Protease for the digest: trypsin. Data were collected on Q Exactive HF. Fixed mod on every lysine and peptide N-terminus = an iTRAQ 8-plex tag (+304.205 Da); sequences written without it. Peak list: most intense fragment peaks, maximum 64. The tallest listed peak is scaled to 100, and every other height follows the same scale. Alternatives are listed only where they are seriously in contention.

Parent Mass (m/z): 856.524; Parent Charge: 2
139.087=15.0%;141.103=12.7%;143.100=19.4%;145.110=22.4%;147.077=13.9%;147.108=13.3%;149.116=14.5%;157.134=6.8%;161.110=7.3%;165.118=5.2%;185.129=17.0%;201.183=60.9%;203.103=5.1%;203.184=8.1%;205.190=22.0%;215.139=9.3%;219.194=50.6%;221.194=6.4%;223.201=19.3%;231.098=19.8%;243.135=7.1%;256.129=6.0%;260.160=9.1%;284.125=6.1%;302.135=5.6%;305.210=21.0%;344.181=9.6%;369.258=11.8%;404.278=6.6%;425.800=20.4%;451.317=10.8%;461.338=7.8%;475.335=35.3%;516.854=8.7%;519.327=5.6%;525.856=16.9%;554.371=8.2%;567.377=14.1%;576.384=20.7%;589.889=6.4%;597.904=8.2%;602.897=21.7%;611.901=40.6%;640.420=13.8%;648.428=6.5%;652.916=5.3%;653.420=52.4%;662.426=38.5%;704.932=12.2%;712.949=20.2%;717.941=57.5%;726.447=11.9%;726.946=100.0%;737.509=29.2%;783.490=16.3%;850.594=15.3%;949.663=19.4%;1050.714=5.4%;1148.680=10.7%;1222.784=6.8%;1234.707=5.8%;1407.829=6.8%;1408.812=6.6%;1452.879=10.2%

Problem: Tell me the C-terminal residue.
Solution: G, glycine.

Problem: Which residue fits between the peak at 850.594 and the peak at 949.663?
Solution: A residue mass of 99.068, that of valine (V), matches the observed gap of 99.069.

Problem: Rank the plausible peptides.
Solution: {"KLVTTATEIAG": "99%"}

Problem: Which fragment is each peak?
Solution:
mz,ion
726.95,b8++
717.94,b8-H2O++
653.42,b7-H2O++
611.90,b6++
662.43,b7++
737.51,b1+
602.90,b6-H2O++
305.21,intact tag
576.38,b5++
231.10,int. TE
949.66,b3+
185.13,int. IA
783.49,b9++
850.59,b2+
567.38,b5-H2O++
147.08,y2+
1452.88,b8+
344.18,int. TEI
215.14,int. EI-CO
260.16,y3+
243.14,int. EI
157.13,int. IA-CO
284.13,int. ATE-H2O
302.14,int. ATE
1050.71,b4+
203.10,int. TT